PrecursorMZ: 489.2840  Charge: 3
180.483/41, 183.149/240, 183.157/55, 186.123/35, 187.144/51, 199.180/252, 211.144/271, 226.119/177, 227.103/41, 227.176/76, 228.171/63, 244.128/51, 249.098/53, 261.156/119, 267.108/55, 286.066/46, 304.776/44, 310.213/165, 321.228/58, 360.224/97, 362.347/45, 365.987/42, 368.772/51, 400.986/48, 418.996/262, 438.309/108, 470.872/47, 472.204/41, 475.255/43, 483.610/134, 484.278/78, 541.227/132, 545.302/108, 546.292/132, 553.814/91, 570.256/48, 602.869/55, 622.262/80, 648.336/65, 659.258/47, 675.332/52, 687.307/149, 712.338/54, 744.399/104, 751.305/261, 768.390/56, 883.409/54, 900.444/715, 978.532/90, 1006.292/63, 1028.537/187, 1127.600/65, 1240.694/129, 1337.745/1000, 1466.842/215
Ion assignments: {"211.144": "b4-NH3(2+)", "226.119": "internal PQ", "228.171": "internal VK", "244.128": "y2-NH3", "261.156": "y2", "310.213": "internal PLV", "321.228": "b3-H2O", "360.224": "y3", "438.309": "b4", "475.255": "y4", "483.610": "p-NH3(3+)", "541.227": "internal PQEAD", "545.302": "b10-NH3(2+)", "546.292": "y5", "553.814": "b10(2+)", "675.332": "y6", "883.409": "y8-NH3", "900.444": "y8", "1028.537": "y9", "1127.600": "y10", "1240.694": "y11", "1337.745": "y12"}
Call: KPLVKPQEADVNK
Match confidence: 99%
Formula: C65H112N18O20; Calculated mass: 1464.8300 Da; Mass error: +0.1 ppm; Matched intensity: 58%; Bonds covered: 10 of 12; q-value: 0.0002; Source protein: Protein BNI1 (BNI1, P41832); Protein positions: 917-929; Protein's organism: Saccharomyces cerevisiae; Order not shown by the fragments: P6-Q7, N12-K13

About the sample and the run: Species: Saccharomyces cerevisiae. The sample: material: affinity pull-down eluate. Peptides were generated by digestion with trypsin. Data acquired on Orbitrap Fusion Lumos. Where isotope peaks gave a fragment's charge, it was converted to its singly charged m/z.